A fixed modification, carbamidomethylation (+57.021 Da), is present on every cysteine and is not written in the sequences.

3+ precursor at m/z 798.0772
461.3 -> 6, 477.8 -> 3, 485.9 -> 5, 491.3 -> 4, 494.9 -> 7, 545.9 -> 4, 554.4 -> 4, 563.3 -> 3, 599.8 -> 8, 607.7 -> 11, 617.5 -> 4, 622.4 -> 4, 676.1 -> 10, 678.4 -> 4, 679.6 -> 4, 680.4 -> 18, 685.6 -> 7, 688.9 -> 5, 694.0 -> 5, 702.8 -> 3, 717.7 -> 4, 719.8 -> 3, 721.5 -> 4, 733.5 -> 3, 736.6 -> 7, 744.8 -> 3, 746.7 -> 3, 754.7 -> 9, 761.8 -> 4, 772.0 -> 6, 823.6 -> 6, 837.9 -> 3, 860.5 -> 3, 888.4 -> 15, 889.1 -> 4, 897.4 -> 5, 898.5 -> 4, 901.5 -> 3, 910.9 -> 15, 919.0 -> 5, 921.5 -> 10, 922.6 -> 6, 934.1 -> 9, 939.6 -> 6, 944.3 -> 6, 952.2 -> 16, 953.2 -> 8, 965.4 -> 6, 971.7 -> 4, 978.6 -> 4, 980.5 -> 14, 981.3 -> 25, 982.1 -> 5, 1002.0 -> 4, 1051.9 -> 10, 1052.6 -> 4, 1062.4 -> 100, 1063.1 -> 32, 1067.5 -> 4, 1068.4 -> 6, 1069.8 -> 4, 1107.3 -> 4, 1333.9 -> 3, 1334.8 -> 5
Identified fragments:
- y5, 563.3
- y8, 921.5
- y15^2+, 888.4
- y16^2+, 952.2
- y18^2+, 1062.4
- b10^2+, 599.8
- b12^2+, 736.6
- y17^2+ or b16^2+, 980.5
- y8 M+1, 922.6
Assignment: [+27.9949]-LKYGQTIRPICLPCTEGTTR
Reliability: 85%
Mods: formylation on the N-terminus
Calculated mass: 2391.2039 Da
Share of listed intensity explained: 34%
Bond coverage: 6 of 19
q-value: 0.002
Protein: Complement factor B (CFB, P00751)
Location: 586-605
Taxon: Homo sapiens
Order not fixed by the main ion series: L1-K2, Y3-G4, T6-I10, C11-L12, P13-T15, E16-R20

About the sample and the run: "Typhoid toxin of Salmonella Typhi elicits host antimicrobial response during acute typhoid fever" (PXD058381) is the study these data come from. Material from Homo sapiens was analysed. Proteolysis: trypsin. Setup: LTQ Orbitrap Elite, CID. Fragments were measured at unit resolution, so match them within 0.5 m/z.